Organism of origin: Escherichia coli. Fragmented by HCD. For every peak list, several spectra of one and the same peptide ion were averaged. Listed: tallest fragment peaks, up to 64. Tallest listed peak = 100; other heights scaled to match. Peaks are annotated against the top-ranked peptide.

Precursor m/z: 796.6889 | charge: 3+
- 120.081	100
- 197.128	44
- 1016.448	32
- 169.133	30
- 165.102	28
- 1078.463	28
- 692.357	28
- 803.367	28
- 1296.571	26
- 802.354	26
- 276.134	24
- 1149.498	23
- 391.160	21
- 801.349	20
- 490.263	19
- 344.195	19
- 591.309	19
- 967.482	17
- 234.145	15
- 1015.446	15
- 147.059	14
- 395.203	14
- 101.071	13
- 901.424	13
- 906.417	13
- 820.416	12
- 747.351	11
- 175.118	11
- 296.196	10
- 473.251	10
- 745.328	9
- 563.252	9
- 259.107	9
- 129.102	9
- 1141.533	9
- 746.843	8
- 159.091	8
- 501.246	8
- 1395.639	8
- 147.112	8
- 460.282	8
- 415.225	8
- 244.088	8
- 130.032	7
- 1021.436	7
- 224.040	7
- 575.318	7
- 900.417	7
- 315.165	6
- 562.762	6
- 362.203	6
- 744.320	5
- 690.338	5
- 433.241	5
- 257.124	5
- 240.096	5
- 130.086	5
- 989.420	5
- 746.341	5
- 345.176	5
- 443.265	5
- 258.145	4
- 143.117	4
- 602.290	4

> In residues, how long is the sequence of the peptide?
23 residues.

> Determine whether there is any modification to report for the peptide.
Affirmative: oxidation on Q12 and carbamidomethylation on C14.

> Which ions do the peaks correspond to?
120.081 (imm(F)) | 692.357 (y7) | 803.367 (b9) | 490.263 (y5) | 344.195 (y3-H2O) | 591.309 (y6) | 967.482 (y9) | 234.145 (y2) | 101.071 (imm(Q)) | 820.416 (y8) | 473.251 (a5) | 259.107 (int(GSGG)) | 129.102 (y1-H2O) | 159.091 (imm(W)) | 501.246 (b5) | 147.112 (y1) | 415.225 (y4-H2O) | 244.088 (int(GGE)) | 315.165 (b4) | 362.203 (y3) | 433.241 (y4) | 257.124 (int(GAQ)) | 130.086 (y1-NH3) | 746.341 (b8) | 345.176 (y3-NH3) | 258.145 (b3) | 602.290 (b6)

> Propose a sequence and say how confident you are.
SGIGWTGSGGEQ[+15.9949]QC[+57.0215]FQTTGAQSK, probability 0.99

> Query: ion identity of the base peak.
The ion at m/z 120.081 is imm(F), corresponding to the immonium ion of phenylalanine.

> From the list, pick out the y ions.
y1, y2, y3, y4, y5, y6, y7, y8 and y9.

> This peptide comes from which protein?
Maltoporin (lamB, P02943), residues 34 to 56.